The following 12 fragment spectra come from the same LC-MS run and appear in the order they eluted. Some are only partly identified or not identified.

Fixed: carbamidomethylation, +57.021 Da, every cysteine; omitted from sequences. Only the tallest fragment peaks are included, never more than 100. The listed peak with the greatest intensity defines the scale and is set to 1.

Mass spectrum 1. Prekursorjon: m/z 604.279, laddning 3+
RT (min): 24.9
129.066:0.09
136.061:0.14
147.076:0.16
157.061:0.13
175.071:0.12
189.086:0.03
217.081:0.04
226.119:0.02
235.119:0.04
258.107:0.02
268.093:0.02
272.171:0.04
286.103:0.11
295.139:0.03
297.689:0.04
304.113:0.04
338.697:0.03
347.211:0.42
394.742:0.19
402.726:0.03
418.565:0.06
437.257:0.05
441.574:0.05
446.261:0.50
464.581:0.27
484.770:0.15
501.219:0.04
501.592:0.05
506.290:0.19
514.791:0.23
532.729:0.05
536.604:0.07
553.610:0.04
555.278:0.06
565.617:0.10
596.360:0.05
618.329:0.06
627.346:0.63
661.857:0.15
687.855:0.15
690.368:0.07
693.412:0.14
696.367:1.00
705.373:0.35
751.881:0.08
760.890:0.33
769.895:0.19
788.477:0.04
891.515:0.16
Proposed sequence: SSESS[+79.9663]PQHPTPPARPR, near certain
Backbone bonds with an ion: 8 of 15 | Protein match: Dual specificity mitogen-activated protein kinase kinase 7 (MAP2K7, O14733) | Measured neutral mass: 1809.815 Da | Specificity: one end was not made by the enzyme | Order not fixed by the main ion series: S4-S5, P6-Q7, P9-T10, P12-R14, P15-R16
Assigned peaks: a2 = 147.08, b2-H2O = 157.06, b2 = 175.07, internal-SE-CO = 189.09, internal-SE = 217.08, internal-PQ = 226.12, internal-HP = 235.12, y2 = 272.17, b3-H2O = 286.10, b3 = 304.11, y6-NH3++ = 338.70, y6++ = 347.21, y8-H2O++ = 437.26, y8++ = 446.26, y9++ = 514.79, y5 = 596.36, y11++ = 627.35, y12-H3PO4++ = 661.86, y6 = 693.41, y13-H3PO4++ = 705.37, y14-H3PO4++ = 769.90, y8 = 891.52

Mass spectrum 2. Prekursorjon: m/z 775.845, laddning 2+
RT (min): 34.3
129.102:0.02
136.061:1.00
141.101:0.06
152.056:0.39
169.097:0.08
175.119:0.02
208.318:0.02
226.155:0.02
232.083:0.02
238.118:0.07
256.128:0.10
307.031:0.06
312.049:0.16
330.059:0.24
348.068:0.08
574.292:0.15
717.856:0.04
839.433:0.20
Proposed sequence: PASVDGSPVS[+79.9663]PSTNR, likely
Measured neutral mass: 1549.675 Da
Assigned peaks: a2 = 141.10, b2 = 169.10, y1 = 175.12, b3-H2O = 238.12, b3 = 256.13, y5 = 574.29, y8-H3PO4 = 839.43

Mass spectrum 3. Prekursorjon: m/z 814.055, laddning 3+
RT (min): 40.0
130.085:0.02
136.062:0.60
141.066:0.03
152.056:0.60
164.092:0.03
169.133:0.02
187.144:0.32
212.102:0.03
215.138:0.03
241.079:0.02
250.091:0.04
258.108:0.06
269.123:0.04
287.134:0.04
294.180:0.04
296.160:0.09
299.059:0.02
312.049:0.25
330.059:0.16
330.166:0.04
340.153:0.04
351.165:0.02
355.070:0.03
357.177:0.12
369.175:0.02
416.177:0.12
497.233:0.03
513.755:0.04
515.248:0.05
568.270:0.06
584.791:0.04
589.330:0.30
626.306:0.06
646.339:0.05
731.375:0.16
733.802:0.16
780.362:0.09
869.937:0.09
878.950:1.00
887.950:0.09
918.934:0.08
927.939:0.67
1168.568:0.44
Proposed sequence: GTQEVAPPTPLT[+79.9663]PTSHTANTSPR, very likely
Backbone bonds with an ion: 6 of 22 | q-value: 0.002 | Protein match: Casein kinase I isoform delta (CSNK1D, P48730) | Measured neutral mass: 2439.143 Da | Order not fixed by the main ion series: G1-Q3, P7-T9, P10-T12, P13-R23
Assigned peaks: b2-H2O = 141.07, internal-QE = 258.11, b3-H2O = 269.12, b3 = 287.13, internal-PPT = 296.16, internal-QEV = 357.18, b4 = 416.18, b5-H2O = 497.23, b5 = 515.25, b6-H2O = 568.27, y11++ = 584.79, y12-H3PO4++ = 626.31, y14-H3PO4++ = 731.38, y14++ = 780.36, y17-H3PO4++ = 878.95, y17-H2O++ = 918.93, y17++ = 927.94, y11 = 1168.57

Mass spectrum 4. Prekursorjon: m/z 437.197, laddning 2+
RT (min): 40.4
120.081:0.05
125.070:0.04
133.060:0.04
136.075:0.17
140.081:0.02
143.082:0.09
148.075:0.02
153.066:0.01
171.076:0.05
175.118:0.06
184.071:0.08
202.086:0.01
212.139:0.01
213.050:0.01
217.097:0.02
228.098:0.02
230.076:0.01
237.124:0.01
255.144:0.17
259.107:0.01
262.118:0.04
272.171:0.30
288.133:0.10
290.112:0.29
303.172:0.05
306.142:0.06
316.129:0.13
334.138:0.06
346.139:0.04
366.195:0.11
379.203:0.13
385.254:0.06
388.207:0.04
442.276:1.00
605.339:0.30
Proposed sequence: S[+79.9663]TYGIPR, likely / ST[+79.9663]YGIPR, long shot
The peaks do not settle the modification site.
Protein match: General transcription factor II-I (GTF2I, P78347) | Measured neutral mass: 872.379 Da
Assigned peaks for the first candidate: imm Y = 136.08, b2-H3PO4 = 171.08, y1 = 175.12, y2-NH3 = 255.14, y2 = 272.17, y5++ = 303.17, b3-H3PO4 = 334.14, y3 = 385.25, precursor-H3PO4++ = 388.21, y4 = 442.28, y5 = 605.34

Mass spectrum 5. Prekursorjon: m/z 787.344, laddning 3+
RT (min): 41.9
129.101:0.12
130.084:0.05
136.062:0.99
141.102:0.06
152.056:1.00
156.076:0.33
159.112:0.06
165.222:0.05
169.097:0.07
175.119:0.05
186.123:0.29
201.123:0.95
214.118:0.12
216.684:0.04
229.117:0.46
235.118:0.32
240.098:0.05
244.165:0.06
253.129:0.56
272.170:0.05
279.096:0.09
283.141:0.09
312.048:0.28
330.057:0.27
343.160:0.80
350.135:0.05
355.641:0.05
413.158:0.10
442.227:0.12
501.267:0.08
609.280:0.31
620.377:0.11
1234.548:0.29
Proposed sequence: DINVSVGSQQPDTKDS[+79.9663]PVCPH, likely / DINVSVGSQQPDT[+79.9663]KDSPVCPH, long shot
The peaks do not settle the modification site.
Protein match: Lipopolysaccharide-responsive and beige-like anchor protein (LRBA, P50851) | Measured neutral mass: 2359.010 Da
Assigned peaks for the first candidate: y1 = 156.08, internal-NV-CO = 186.12, a2 = 201.12, internal-NV = 214.12, b2 = 229.12, y2-H2O = 235.12, y2 = 253.13, b3 = 343.16, y3 = 413.16, b4 = 442.23, y5 = 609.28, y11-H3PO4 = 1234.55

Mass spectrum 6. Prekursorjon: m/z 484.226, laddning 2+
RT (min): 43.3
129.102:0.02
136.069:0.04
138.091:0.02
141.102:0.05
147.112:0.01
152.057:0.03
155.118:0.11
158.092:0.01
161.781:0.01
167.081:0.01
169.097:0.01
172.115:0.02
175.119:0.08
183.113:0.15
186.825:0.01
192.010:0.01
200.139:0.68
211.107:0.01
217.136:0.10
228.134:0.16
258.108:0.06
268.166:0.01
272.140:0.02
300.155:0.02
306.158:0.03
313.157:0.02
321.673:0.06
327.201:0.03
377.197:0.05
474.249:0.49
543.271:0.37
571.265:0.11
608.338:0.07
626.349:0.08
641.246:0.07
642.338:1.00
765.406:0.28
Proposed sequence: NLVS[+79.9663]PAMR, near certain
Backbone bonds with an ion: 6 of 7 | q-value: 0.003 | Protein match: Nuclear receptor coactivator 6 (NCOA6, Q14686) | Measured neutral mass: 966.437 Da | Order not fixed by the main ion series: N1-L2
Assigned peaks: internal-PA-CO = 141.10, y1-NH3 = 158.09, internal-PA = 169.10, y1 = 175.12, a2 = 200.14, b2-NH3 = 211.11, b2 = 228.13, y5-H3PO4++ = 272.14, y2 = 306.16, y6-H3PO4++ = 321.67, b3 = 327.20, y3 = 377.20, y4 = 474.25, y5-H3PO4 = 543.27, y5 = 641.25, y6-H3PO4 = 642.34

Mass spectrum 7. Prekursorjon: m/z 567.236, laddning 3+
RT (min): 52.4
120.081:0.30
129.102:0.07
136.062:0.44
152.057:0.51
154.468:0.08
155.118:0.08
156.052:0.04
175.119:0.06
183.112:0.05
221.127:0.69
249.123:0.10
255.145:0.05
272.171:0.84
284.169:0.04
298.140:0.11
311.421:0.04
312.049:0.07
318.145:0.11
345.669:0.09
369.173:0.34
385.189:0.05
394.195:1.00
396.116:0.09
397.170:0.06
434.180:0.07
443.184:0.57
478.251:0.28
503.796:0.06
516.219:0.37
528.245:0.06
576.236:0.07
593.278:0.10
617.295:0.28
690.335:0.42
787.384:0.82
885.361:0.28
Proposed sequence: TFS[+79.9663]LDAVPPDHS[+79.9663]PR via the M+1 peak, very likely / T[+79.9663]FSLDAVPPDHS[+79.9663]PR via the M+1 peak, long shot
The peaks do not settle the modification site.
Backbone bonds with an ion: 6 of 13 | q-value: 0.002 | Protein match: Rhotekin (RTKN, Q9BST9) | Measured neutral mass: 1698.686 Da (M+1 peak) | Order not fixed by the main ion series: T1-F2, S3-D5, A6-V7, P8-D10, H11-S12
Assigned peaks for the first candidate: imm F = 120.08, y1 = 175.12, a2 = 221.13, b2 = 249.12, y2-NH3 = 255.15, y2 = 272.17, b3-H3PO4 = 318.15, y6-H3PO4++ = 345.67, y7-H3PO4++ = 394.20, internal-S[+79.9663]LD = 396.12, y7-H2O++ = 434.18, y7++ = 443.18, y4-H3PO4 = 478.25, y9++ = 528.25, y4 = 576.24, y5-H3PO4 = 593.28, b6-H3PO4 = 617.30, y6-H3PO4 = 690.34, y7-H3PO4 = 787.38, y7 = 885.36

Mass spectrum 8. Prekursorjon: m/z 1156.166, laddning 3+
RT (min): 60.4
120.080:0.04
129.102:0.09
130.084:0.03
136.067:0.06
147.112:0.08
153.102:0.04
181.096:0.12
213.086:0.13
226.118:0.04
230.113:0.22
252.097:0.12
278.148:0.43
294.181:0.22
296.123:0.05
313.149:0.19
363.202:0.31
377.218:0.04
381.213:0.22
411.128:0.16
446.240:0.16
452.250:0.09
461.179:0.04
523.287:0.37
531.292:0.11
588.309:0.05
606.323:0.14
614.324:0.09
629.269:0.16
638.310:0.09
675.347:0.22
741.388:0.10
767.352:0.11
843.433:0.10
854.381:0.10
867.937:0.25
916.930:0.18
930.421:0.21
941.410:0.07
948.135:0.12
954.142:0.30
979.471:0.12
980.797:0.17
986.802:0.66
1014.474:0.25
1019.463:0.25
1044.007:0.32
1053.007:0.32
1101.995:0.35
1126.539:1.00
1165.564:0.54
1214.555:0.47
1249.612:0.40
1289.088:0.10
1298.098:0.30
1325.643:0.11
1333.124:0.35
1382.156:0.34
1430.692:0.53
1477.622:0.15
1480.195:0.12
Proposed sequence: TQT[+79.9663]PPVS[+79.9663]PAPQPTEERLPSS[+79.9663]PVYEDAASFK, very likely / TQT[+79.9663]PPVS[+79.9663]PAPQPTEERLPS[+79.9663]SPVYEDAASFK, long shot
The peaks do not settle the modification site.
Backbone bonds with an ion: 14 of 29 | Protein match: Src substrate cortactin (CTTN, Q14247) | Measured neutral mass: 3465.476 Da | Order not fixed by the main ion series: T1-Q2, P4-A9, P10-Q11, P12-L17, P18-S20, P21-V22
Assigned peaks for the first candidate: imm F = 120.08, y1-H2O = 129.10, y1-NH3 = 130.08, y1 = 147.11, b2-NH3 = 213.09, internal-PQ = 226.12, b2 = 230.11, y2 = 294.18, b3-H3PO4 = 313.15, y3-H2O = 363.20, y3 = 381.21, b3 = 411.13, y4 = 452.25, internal-PPVS[+79.9663] = 461.18, y5 = 523.29, b6-H3PO4 = 606.32, internal-PPVS[+79.9663]PA = 629.27, y6 = 638.31, y7 = 767.35, y8 = 930.42, b9-H3PO4 = 941.41, y27+++ = 1019.46, y19-H3PO4++ = 1053.01, y19++ = 1102.00, y10 = 1126.54, y21-H3PO4++ = 1165.56, y21++ = 1214.56, y23-H3PO4++ = 1249.61, y13 = 1477.62

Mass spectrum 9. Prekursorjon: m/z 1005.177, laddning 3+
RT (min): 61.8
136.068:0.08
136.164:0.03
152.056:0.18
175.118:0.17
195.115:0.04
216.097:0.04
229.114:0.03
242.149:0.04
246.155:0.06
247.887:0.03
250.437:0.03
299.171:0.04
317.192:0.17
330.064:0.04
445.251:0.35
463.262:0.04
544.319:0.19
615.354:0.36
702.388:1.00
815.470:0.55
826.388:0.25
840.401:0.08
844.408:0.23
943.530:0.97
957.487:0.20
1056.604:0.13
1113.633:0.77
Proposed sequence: VQ[+0.9840]NTSLEAIVQNASSDNQGIQLSAVQAAR, toss-up / VQN[+0.9840]TSLEAIVQNASSDNQGIQLSAVQAAR, long shot
The peaks do not settle the modification site.
Protein match: Importin subunit alpha-3 (KPNA4, O00629) | Measured neutral mass: 3012.509 Da
Assigned peaks for the first candidate: y1 = 175.12, internal-NT = 216.10, internal-IQ = 242.15, y2 = 246.16, internal-QGI = 299.17, y3 = 317.19, y4 = 445.25, y9-H2O++ = 463.26, y5 = 544.32, y6 = 615.35, y7 = 702.39, y8 = 815.47, b8-H2O = 826.39, b8 = 844.41, y9 = 943.53, b9 = 957.49, y10 = 1056.60, y11 = 1113.63

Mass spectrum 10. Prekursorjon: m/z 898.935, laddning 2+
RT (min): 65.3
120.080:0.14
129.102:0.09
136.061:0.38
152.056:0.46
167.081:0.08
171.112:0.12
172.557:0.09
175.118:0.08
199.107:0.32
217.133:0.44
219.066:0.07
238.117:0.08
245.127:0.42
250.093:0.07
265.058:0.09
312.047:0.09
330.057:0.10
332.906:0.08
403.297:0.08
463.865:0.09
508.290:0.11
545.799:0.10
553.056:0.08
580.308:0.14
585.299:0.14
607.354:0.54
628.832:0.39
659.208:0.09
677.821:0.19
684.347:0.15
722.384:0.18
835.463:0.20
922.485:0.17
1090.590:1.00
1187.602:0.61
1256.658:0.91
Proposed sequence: PFPTPS[+79.9663]PASLDVYVAR, near certain
Backbone bonds with an ion: 9 of 15 | Protein match: Protein Shroom2 (SHROOM2, Q13796) | Measured neutral mass: 1795.855 Da | Order not fixed by the main ion series: P1-F2, P3-T4, P5-S6, P7-A8, Y13-A15
Assigned peaks: imm F = 120.08, internal-VA = 171.11, y1 = 175.12, internal-PT = 199.11, a2 = 217.13, b2 = 245.13, internal-PS[+79.9663] = 265.06, y4 = 508.29, y10++ = 545.80, y11-H3PO4++ = 580.31, y5 = 607.35, y12-H3PO4++ = 628.83, y12++ = 677.82, y6 = 722.38, y7 = 835.46, y8 = 922.49, y10 = 1090.59, y12-H3PO4 = 1256.66

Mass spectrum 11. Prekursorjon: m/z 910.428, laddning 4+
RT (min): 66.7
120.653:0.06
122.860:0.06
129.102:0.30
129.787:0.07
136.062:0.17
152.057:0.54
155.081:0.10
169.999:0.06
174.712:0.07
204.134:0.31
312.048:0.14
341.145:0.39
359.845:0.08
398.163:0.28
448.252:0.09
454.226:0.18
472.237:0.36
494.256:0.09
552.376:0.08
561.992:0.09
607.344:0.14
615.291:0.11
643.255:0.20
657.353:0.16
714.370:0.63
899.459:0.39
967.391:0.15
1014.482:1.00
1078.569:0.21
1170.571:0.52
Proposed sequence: EDKVPGPLEIPS[+79.9663]GMEDAGPGADIIGVN[+0.9840]GQGPNLEGK, toss-up
Measured neutral mass: 3637.683 Da
Assigned peaks: y1-H2O = 129.10, internal-PG = 155.08, y2 = 204.13, internal-DAGP = 341.15, b4-H2O = 454.23, b4 = 472.24, internal-PGPLE = 494.26, internal-PGPLEI = 607.34, y6 = 657.35, y7 = 714.37, y9 = 899.46, y10 = 1014.48, b10 = 1078.57, y12 = 1170.57

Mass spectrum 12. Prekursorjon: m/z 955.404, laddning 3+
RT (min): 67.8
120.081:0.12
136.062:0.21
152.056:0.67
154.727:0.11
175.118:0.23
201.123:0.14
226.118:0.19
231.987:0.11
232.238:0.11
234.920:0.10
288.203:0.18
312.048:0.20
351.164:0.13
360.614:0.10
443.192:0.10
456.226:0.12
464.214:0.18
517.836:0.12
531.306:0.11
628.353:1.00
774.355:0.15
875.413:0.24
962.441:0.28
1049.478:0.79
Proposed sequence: GMEGLIS[+79.9663]PTEAM[+15.9949]GNSNGASSSCPGWLR via the M+2 peak, toss-up / GM[+15.9949]EGLIS[+79.9663]PTEAMGNSNGASSSCPGWLR via the M+2 peak, toss-up / GM[+15.9949]EGLISPTEAMGNS[+79.9663]NGASSSCPGWLR via the M+2 peak, long shot
The peaks do not settle the modification site.
Protein match: Serine/threonine-protein kinase Nek9 (NEK9, Q8TD19) | Measured neutral mass: 2863.190 Da (M+2 peak)
Assigned peaks for the first candidate: y1 = 175.12, y2 = 288.20, y4 = 531.31, y5 = 628.35, y7 = 875.41, y8 = 962.44, y9 = 1049.48

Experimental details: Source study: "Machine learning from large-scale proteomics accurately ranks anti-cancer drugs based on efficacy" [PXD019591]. The sample analysed here came from Homo sapiens. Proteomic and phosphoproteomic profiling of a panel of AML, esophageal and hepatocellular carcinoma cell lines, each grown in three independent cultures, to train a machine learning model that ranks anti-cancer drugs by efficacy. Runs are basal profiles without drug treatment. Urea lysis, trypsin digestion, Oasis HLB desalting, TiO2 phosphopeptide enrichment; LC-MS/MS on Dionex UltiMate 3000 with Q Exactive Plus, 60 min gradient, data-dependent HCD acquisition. Conditions of this sample: material: cancer cell line. The sample was digested using trypsin. Measurements were performed with Q Exactive Plus as the instrument.